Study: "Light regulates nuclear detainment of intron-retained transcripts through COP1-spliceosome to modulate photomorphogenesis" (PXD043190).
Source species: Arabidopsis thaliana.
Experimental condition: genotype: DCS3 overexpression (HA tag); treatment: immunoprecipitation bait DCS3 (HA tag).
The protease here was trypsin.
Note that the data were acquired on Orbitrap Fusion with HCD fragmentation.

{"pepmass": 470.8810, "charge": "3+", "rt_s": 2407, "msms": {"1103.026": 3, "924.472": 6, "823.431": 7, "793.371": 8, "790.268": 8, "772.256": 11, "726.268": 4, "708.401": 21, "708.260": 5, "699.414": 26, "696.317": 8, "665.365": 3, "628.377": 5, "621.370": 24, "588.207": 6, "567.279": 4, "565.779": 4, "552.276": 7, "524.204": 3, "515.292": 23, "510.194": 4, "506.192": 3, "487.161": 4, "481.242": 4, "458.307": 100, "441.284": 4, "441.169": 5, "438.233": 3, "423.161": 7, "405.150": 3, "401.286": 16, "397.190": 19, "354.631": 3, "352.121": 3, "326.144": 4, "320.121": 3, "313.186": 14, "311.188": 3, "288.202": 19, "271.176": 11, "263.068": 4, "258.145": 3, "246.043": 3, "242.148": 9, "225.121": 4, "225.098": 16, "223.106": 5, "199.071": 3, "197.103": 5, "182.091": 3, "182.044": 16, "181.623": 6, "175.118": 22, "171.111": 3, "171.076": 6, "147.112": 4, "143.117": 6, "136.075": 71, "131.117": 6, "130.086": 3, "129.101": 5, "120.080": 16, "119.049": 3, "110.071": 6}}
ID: DM[+15.9949]SHTN[+0.9840]SYGLIR
Confidence: firm
Other possibilities: none in contention
Modifications: oxidation on M2 and deamidation on N6
Calculated mass: 1409.6245 Da
Backbone bonds with an ion: 9 of 11
Peak assignments: 110.07 = H immonium, 136.08 = Y immonium, 143.12 = GL-CO internal, 171.11 = GL internal, 175.12 = y1, 197.10 = SH-CO internal, 199.07 = b2-CH4SO, 225.10 = SH internal, 263.07 = b2, 271.18 = y2-NH3, 288.20 = y2, 311.19 = y5++, 326.14 = SHT internal, 352.12 = b6++, 401.29 = y3, 423.16 = b4-CH4SO, 441.17 = SHTN[+0.9840] internal, 441.28 = y4-NH3, 458.31 = y4, 487.16 = b4, 565.78 = y10-H2O++, 588.21 = b5, 621.37 = y5, 708.40 = y6, 726.27 = b7-CH4SO, 772.26 = b7-H2O, 790.27 = b7, 823.43 = y7, 924.47 = y8